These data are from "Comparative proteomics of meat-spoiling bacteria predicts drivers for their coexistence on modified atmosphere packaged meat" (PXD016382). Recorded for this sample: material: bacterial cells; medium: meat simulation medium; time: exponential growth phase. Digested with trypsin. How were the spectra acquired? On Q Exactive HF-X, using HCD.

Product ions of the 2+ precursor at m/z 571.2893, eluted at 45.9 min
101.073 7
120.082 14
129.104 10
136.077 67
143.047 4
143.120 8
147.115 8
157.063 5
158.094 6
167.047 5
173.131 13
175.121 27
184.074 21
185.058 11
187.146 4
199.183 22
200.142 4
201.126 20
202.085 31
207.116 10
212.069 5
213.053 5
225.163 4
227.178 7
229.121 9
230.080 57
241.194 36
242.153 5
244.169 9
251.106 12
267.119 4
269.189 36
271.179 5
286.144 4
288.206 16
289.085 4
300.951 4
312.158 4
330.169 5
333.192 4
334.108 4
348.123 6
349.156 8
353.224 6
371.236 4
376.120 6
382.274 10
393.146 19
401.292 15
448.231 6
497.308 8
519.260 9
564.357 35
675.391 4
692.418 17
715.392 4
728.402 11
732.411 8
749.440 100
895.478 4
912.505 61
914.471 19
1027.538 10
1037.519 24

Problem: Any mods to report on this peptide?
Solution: No, nothing to report.

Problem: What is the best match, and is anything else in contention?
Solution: NDYGQYLLR - 0.90

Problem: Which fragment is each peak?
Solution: Imm-Q = 101.073, Imm-Y = 136.077, y1-NH3 = 158.094, y1 = 175.121, int LL-CO = 199.183, a2 = 202.085, b2-H2O = 212.069, b2-NH3 = 213.053, int LL = 227.178, b2 = 230.080, y2-NH3 = 271.179, y2 = 288.206, int YGQ = 349.156, b3-NH3 = 376.120, b3 = 393.146, y3 = 401.292, y4 = 564.357, y5-NH3 = 675.391, y5 = 692.418, y6-NH3 = 732.411, y6 = 749.440, y7-NH3 = 895.478, y7 = 912.505, y8 = 1027.538

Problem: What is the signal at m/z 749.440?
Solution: The ion y6 accounts for m/z 749.440: the last 6 residues (GQYLLR), charge 1+.